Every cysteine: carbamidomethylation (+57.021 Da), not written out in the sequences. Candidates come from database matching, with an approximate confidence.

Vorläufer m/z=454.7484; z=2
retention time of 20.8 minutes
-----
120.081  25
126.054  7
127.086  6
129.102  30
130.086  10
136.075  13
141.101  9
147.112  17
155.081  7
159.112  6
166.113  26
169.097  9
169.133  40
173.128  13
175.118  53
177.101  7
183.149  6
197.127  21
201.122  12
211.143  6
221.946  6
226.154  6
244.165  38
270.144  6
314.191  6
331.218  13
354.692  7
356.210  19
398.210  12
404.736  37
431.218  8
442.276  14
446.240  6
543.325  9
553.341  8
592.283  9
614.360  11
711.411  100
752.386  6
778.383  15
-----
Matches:
  ISVYDRR (prob. 0.99)
Mods: none
Formula: C39H65N13O12
Calculated monoisotopic mass: 907.4876 Da
Error: -5.8 ppm
Share of listed intensity explained: 24%
Neutral mass: 907.482 Da
Order not shown by the fragments: V3-Y4
Assignments:
y1	175.12
y6-NH3	778.38
a2	173.13
Y immonium	136.08
y2	331.22
b2	201.12
y6^2	398.21
y4-NH3	592.28
y5^2	354.69
y2-NH3	314.19
y3	446.24
Likely also present: VPPATPVAR [z=2] - b2 197.13, y4 442.28, y5 543.33, y6 614.36, y7 711.41

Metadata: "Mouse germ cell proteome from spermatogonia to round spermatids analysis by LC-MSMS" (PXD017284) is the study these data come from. Sample species: Mus musculus. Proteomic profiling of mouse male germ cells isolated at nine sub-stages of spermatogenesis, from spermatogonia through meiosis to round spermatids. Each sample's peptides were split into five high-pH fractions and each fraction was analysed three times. Conditions of this sample: material: male germ cells; fraction: fraction 3. The protein sample was treated with trypsin for digestion. Instrument = Q Exactive HF; fragmentation = HCD.